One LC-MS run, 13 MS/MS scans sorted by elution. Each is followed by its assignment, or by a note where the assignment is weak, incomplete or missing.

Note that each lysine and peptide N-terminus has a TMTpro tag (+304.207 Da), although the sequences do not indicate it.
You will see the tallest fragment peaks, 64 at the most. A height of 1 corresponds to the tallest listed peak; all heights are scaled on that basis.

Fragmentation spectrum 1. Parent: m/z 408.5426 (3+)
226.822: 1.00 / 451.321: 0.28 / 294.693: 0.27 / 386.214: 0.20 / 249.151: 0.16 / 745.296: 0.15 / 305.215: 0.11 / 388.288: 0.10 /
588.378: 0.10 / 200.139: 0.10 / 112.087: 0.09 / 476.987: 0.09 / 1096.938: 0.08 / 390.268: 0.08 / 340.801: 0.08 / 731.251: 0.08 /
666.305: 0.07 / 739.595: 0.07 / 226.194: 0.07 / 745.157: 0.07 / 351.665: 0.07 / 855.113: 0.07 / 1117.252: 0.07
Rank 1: unknown

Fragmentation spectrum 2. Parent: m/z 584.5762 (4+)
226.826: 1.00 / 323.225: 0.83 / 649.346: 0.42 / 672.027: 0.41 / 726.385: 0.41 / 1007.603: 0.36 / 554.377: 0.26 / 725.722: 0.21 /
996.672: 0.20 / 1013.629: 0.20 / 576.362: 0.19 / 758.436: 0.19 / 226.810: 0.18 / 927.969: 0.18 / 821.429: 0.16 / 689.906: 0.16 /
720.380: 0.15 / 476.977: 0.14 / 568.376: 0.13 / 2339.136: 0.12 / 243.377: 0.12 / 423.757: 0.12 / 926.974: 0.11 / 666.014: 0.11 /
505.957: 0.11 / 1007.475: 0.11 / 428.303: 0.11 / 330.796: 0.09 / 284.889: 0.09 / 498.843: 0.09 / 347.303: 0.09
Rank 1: unknown

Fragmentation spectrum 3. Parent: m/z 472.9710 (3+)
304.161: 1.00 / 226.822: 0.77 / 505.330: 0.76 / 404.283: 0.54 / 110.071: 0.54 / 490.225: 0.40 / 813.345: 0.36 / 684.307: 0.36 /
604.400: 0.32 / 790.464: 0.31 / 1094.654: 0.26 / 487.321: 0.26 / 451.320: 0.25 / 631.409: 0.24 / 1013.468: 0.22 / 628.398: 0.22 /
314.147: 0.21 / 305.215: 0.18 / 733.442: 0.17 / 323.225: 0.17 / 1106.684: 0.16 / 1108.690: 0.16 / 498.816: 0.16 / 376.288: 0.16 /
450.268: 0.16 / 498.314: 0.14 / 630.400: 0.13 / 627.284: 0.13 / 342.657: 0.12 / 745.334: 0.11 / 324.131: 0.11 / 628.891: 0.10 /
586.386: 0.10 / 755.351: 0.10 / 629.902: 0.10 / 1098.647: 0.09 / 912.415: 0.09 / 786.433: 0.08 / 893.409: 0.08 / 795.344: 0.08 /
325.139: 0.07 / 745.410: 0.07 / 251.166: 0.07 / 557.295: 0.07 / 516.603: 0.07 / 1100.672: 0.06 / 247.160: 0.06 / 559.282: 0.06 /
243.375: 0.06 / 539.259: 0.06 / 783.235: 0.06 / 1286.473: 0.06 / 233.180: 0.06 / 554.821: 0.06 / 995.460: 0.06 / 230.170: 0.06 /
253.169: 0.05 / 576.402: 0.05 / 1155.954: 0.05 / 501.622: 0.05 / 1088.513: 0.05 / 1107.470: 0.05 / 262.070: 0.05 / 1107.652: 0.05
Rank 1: no reliable match
Several fragments fit a peptide of similar m/z: VTVEGHADER (3+, m/z 472.92): 304.161 y2; 490.225 y4; 505.330 b2; 604.400 b3; 627.284 y5; 684.307 y6; 733.442 b4; 790.464 b5; 813.345 y7; 912.415 y8; 1013.468 y9

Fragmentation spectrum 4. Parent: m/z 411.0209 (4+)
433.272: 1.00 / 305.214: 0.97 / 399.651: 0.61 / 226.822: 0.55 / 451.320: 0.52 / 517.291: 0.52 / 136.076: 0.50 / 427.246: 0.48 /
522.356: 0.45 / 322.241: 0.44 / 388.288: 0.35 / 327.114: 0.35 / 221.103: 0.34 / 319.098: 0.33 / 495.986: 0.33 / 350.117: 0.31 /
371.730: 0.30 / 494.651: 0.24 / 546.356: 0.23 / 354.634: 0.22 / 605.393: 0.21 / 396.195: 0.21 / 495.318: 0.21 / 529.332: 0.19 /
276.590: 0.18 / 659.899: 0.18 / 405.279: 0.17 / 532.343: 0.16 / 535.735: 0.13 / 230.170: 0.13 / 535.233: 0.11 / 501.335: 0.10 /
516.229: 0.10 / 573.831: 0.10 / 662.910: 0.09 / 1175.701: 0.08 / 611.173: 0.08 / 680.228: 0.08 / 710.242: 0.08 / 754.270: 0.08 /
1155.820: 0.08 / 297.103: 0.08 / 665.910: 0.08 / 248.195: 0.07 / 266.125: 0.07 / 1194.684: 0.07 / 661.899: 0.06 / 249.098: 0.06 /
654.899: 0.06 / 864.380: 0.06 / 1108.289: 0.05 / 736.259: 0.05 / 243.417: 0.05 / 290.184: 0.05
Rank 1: unknown

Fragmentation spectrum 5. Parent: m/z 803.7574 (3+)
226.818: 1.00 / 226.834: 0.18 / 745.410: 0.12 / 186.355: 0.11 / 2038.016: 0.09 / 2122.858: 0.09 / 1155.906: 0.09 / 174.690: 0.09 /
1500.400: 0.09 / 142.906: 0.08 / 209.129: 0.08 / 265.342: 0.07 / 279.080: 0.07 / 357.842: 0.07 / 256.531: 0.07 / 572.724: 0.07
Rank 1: none found

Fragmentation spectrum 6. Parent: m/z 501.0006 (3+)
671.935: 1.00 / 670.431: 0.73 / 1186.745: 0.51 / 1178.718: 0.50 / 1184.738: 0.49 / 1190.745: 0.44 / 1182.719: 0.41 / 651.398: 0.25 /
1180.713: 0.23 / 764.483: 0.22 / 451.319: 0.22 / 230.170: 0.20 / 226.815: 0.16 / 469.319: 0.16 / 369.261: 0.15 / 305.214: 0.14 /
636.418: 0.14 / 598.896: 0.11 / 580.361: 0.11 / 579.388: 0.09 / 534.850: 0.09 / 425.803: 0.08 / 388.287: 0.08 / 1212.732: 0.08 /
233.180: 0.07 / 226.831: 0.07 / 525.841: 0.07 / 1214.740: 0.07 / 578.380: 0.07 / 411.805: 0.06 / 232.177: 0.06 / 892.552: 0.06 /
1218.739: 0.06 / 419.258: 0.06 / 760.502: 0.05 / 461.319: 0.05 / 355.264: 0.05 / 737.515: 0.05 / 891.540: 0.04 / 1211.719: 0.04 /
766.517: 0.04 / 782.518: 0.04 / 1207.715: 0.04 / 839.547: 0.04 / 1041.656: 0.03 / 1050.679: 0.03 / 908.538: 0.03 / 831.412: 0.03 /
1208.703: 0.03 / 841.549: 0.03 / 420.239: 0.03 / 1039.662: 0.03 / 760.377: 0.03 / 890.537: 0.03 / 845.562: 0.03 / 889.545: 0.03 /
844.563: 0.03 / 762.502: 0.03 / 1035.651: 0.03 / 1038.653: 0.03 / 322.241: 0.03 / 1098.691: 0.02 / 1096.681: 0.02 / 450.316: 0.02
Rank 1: not identified

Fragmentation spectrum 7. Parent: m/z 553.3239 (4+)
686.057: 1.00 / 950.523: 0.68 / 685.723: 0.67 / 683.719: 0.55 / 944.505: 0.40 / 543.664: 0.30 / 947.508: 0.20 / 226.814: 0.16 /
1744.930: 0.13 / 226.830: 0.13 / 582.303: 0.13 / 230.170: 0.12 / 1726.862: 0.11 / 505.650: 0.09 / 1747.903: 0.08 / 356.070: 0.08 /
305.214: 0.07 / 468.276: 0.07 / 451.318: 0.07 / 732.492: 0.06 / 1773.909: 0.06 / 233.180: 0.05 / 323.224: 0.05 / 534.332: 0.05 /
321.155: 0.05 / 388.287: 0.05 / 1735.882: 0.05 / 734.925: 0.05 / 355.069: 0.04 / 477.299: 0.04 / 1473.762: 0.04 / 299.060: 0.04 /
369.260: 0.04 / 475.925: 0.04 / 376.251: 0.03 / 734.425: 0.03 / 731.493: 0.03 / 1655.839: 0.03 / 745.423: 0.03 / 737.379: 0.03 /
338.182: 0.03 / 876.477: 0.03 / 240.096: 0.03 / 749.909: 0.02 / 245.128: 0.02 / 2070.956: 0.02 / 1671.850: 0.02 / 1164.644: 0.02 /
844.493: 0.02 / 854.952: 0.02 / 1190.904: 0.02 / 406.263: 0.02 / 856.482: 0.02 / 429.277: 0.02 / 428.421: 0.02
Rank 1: KSEEKNPFYR, moderate, 65%
Fragment assignments:
686.057: 1.00 <?> / 950.523: 0.68 <?> / 685.723: 0.67 <?> / 683.719: 0.55 <?> / 944.505: 0.40 <?> / 543.664: 0.30 <b6(3+)> / 947.508: 0.20 <?> / 226.814: 0.16 <?> /
1744.930: 0.13 <?> / 226.830: 0.13 <?> / 582.303: 0.13 <y4> / 230.170: 0.12 <?> / 1726.862: 0.11 <?> / 505.650: 0.09 <b5(3+)> / 1747.903: 0.08 <?> / 356.070: 0.08 <?> /
305.214: 0.07 <cleaved tag> / 468.276: 0.07 <?> / 451.318: 0.07 <?> / 732.492: 0.06 <?> / 1773.909: 0.06 <?> / 233.180: 0.05 <?> / 323.224: 0.05 <?> / 534.332: 0.05 <?> /
321.155: 0.05 <y2-17> / 388.287: 0.05 <?> / 1735.882: 0.05 <?> / 734.925: 0.05 <?> / 355.069: 0.04 <?> / 477.299: 0.04 <b3(2+)> / 1473.762: 0.04 <y9> / 299.060: 0.04 <?> /
369.260: 0.04 <b1(2+)> / 475.925: 0.04 <?> / 376.251: 0.03 <?> / 734.425: 0.03 <?> / 731.493: 0.03 <?> / 1655.839: 0.03 <?> / 745.423: 0.03 <?> / 737.379: 0.03 <y9(2+)> /
338.182: 0.03 <y2> / 876.477: 0.03 <?> / 240.096: 0.03 <?> / 749.909: 0.02 <?> / 245.128: 0.02 <?> / 2070.956: 0.02 <?> / 1671.850: 0.02 <?> / 1164.644: 0.02 <?> /
844.493: 0.02 <?> / 854.952: 0.02 <?> / 1190.904: 0.02 <?> / 406.263: 0.02 <?> / 856.482: 0.02 <?> / 429.277: 0.02 <?> / 428.421: 0.02 <?>

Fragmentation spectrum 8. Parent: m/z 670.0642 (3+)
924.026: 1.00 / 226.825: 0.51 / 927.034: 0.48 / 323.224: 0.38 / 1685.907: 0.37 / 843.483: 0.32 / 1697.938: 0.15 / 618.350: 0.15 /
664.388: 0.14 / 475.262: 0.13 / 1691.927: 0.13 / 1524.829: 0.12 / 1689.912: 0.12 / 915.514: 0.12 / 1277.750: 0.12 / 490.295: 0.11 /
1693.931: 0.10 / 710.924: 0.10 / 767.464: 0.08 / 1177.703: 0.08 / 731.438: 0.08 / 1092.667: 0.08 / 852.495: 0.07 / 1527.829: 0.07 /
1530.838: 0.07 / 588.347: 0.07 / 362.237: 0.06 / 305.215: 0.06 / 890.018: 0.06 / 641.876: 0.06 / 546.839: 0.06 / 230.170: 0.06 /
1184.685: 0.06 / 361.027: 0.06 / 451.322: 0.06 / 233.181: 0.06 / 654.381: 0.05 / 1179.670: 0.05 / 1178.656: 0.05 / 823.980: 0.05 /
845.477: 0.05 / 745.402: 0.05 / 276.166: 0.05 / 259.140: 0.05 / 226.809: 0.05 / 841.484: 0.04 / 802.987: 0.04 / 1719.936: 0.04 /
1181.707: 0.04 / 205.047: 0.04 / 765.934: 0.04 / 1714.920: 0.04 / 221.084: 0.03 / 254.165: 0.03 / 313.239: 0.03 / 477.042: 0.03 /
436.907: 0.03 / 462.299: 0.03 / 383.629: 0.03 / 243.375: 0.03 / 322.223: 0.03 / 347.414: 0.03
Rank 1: no peptide assigned

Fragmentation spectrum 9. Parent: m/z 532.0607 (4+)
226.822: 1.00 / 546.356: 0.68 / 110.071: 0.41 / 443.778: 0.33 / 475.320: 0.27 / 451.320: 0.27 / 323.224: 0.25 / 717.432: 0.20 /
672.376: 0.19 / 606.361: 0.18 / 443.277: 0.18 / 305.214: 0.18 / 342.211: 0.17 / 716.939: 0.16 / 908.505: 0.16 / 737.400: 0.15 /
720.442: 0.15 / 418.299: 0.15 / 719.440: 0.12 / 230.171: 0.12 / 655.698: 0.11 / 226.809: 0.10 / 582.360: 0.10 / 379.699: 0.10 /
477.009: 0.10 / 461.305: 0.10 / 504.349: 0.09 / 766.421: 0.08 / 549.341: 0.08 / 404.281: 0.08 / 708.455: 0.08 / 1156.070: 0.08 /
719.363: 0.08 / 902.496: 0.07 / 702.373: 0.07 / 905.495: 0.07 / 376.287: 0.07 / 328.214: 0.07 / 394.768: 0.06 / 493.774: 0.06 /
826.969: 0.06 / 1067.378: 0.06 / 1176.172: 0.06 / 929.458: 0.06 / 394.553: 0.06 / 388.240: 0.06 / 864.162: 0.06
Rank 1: unassigned

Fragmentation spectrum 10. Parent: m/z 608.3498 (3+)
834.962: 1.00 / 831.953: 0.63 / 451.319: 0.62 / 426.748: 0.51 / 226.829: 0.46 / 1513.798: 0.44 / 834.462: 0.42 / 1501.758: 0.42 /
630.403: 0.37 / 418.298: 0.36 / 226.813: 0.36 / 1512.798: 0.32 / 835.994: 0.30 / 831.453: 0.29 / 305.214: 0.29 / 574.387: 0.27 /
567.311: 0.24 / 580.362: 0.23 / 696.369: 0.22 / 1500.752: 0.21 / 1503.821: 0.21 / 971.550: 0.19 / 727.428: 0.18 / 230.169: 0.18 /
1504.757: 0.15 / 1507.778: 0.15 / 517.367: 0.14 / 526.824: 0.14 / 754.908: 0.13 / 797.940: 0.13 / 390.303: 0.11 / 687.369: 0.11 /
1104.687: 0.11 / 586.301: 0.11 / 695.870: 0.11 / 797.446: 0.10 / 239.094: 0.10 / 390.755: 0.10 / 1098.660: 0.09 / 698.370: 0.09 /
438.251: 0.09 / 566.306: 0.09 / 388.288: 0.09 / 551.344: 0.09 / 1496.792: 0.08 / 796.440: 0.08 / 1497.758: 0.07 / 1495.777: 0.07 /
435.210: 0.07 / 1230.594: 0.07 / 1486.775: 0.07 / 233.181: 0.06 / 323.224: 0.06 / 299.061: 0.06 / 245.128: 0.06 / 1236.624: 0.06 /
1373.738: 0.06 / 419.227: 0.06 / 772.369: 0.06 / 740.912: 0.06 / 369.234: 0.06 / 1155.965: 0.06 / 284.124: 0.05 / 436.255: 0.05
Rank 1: LYRDPFFEK, strong, 85%
Chemical formula: C75[13C]14H133N15[15N]4O21
Explained intensity: 21%
Bond coverage: 6 of 8
Fragment assignments:
834.962: 1.00 <?> / 831.953: 0.63 <?> / 451.319: 0.62 <y1> / 426.748: 0.51 <b4(2+)> / 226.829: 0.46 <?> / 1513.798: 0.44 <?> / 834.462: 0.42 <?> / 1501.758: 0.42 <?> /
630.403: 0.37 <?> / 418.298: 0.36 <b1> / 226.813: 0.36 <?> / 1512.798: 0.32 <?> / 835.994: 0.30 <?> / 831.453: 0.29 <?> / 305.214: 0.29 <cleaved tag> / 574.387: 0.27 <?> /
567.311: 0.24 <?> / 580.362: 0.23 <y2> / 696.369: 0.22 <?> / 1500.752: 0.21 <?> / 1503.821: 0.21 <?> / 971.550: 0.19 <y5> / 727.428: 0.18 <y3> / 230.169: 0.18 <?> /
1504.757: 0.15 <?> / 1507.778: 0.15 <?> / 517.367: 0.14 <?> / 526.824: 0.14 <?> / 754.908: 0.13 <?> / 797.940: 0.13 <?> / 390.303: 0.11 <a1> / 687.369: 0.11 <?> /
1104.687: 0.11 <?> / 586.301: 0.11 <?> / 695.870: 0.11 <?> / 797.446: 0.10 <?> / 239.094: 0.10 <?> / 390.755: 0.10 <?> / 1098.660: 0.09 <?> / 698.370: 0.09 <?> /
438.251: 0.09 <?> / 566.306: 0.09 <?> / 388.288: 0.09 <?> / 551.344: 0.09 <?> / 1496.792: 0.08 <?> / 796.440: 0.08 <?> / 1497.758: 0.07 <?> / 1495.777: 0.07 <?> /
435.210: 0.07 <?> / 1230.594: 0.07 <?> / 1486.775: 0.07 <?> / 233.181: 0.06 <?> / 323.224: 0.06 <?> / 299.061: 0.06 <?> / 245.128: 0.06 <?> / 1236.624: 0.06 <?> /
1373.738: 0.06 <?> / 419.227: 0.06 <?> / 772.369: 0.06 <?> / 740.912: 0.06 <?> / 369.234: 0.06 <b3(2+)> / 1155.965: 0.06 <?> / 284.124: 0.05 <?> / 436.255: 0.05 <?>

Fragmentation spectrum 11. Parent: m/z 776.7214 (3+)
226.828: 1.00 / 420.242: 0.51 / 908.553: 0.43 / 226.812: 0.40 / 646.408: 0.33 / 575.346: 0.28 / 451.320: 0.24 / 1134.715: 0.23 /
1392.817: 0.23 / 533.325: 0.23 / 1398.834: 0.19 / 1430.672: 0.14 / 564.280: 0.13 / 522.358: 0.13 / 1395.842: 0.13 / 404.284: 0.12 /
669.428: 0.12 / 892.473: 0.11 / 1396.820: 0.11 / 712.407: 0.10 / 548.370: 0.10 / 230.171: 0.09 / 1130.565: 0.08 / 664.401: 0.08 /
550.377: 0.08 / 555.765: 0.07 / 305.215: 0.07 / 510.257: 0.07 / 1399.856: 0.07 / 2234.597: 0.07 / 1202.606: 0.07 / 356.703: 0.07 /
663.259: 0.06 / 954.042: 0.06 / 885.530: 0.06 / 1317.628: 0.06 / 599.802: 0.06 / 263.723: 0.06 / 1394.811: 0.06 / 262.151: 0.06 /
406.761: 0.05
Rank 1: AAQHWNDAAGMTLFTFSR, strong, 90%
Chemical formula: C98[13C]7H155N27[15N]2O29S
Explained intensity: 16%
Bond coverage: 6 of 17
Fragment assignments:
226.828: 1.00 <?> / 420.242: 0.51 <?> / 908.553: 0.43 <?> / 226.812: 0.40 <?> / 646.408: 0.33 <?> / 575.346: 0.28 <b3> / 451.320: 0.24 <?> / 1134.715: 0.23 <?> /
1392.817: 0.23 <?> / 533.325: 0.23 <?> / 1398.834: 0.19 <?> / 1430.672: 0.14 <y13> / 564.280: 0.13 <b7(2+)> / 522.358: 0.13 <?> / 1395.842: 0.13 <?> / 404.284: 0.12 <?> /
669.428: 0.12 <?> / 892.473: 0.11 <?> / 1396.820: 0.11 <?> / 712.407: 0.10 <b4> / 548.370: 0.10 <?> / 230.171: 0.09 <?> / 1130.565: 0.08 <y10> / 664.401: 0.08 <?> /
550.377: 0.08 <?> / 555.765: 0.07 <b7-17(2+)> / 305.215: 0.07 <cleaved tag> / 510.257: 0.07 <?> / 1399.856: 0.07 <?> / 2234.597: 0.07 <?> / 1202.606: 0.07 <?> / 356.703: 0.07 <b4(2+)> /
663.259: 0.06 <?> / 954.042: 0.06 <?> / 885.530: 0.06 <?> / 1317.628: 0.06 <?> / 599.802: 0.06 <b8(2+)> / 263.723: 0.06 <?> / 1394.811: 0.06 <?> / 262.151: 0.06 <y2> /
406.761: 0.05 <?>

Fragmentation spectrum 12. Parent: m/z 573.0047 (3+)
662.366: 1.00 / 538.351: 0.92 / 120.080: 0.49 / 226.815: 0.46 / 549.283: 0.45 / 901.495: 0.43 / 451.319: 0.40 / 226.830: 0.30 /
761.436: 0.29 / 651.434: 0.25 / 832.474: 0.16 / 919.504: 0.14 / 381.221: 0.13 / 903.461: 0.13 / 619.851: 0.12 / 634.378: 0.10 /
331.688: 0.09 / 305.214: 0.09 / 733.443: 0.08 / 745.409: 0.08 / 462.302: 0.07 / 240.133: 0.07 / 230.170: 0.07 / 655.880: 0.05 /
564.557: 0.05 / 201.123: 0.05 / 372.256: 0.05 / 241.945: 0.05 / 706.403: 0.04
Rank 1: EDLVASFLSK, very strong, 99%
Chemical formula: C66[13C]14H131N13[15N]4O23
Explained intensity: 73%
Bond coverage: 8 of 9
Fragment assignments:
662.366: 1.00 <b3> / 538.351: 0.92 <y2> / 120.080: 0.49 <imm. F> / 226.815: 0.46 <?> / 549.283: 0.45 <b2> / 901.495: 0.43 <b6-18> / 451.319: 0.40 <y1> / 226.830: 0.30 <?> /
761.436: 0.29 <b4> / 651.434: 0.25 <y3> / 832.474: 0.16 <b5> / 919.504: 0.14 <b6> / 381.221: 0.13 <?> / 903.461: 0.13 <?> / 619.851: 0.12 <?> / 634.378: 0.10 <a3> /
331.688: 0.09 <?> / 305.214: 0.09 <cleaved tag> / 733.443: 0.08 <a4> / 745.409: 0.08 <?> / 462.302: 0.07 <?> / 240.133: 0.07 <?> / 230.170: 0.07 <?> / 655.880: 0.05 <?> /
564.557: 0.05 <?> / 201.123: 0.05 <internal-LS> / 372.256: 0.05 <?> / 241.945: 0.05 <?> / 706.403: 0.04 <?>

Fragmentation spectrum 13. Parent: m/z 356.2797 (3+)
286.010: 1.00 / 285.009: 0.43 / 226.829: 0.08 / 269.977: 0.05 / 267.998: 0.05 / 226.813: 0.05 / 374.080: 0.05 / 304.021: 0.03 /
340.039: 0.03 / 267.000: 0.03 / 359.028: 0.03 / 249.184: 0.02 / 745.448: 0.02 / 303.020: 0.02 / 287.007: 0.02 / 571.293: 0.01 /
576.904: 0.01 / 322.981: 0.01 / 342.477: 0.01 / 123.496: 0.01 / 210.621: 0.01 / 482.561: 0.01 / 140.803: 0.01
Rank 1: unassigned

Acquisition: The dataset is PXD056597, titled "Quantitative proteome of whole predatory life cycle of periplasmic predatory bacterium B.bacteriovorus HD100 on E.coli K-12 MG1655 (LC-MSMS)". The sample derives from Bdellovibrio bacteriovorus HD100. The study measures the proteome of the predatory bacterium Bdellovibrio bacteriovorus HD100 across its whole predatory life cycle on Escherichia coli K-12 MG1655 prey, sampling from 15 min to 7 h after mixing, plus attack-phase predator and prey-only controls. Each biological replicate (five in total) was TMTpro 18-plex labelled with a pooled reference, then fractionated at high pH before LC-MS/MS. Sample details: strain: HD100 and K-12 MG1655; material: cell pellet; genotype: wild type; medium: Ca/HEPES buffer. Digest: trypsin. Which instrument? Orbitrap Fusion Lumos.